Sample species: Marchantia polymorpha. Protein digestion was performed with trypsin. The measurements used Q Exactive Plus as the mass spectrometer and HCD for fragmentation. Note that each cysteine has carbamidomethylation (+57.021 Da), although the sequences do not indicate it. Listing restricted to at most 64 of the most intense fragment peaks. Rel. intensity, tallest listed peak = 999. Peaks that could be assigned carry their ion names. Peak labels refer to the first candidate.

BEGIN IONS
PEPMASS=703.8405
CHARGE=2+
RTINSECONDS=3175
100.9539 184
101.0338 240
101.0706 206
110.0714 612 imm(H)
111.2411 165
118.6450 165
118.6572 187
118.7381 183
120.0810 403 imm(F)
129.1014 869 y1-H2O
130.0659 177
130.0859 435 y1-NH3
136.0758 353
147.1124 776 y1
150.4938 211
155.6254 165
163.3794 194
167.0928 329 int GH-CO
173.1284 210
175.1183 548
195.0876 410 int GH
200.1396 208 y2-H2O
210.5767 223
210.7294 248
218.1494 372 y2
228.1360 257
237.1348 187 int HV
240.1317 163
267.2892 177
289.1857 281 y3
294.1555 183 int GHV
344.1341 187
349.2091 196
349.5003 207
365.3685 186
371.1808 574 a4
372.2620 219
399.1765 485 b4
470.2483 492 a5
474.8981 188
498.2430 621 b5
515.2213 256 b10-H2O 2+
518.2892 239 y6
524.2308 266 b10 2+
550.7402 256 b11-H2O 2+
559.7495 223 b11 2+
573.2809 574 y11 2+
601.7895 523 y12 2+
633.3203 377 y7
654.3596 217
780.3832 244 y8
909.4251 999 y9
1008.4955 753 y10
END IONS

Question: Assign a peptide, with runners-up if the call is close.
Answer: GFGHVEFDSAAAAK (secure)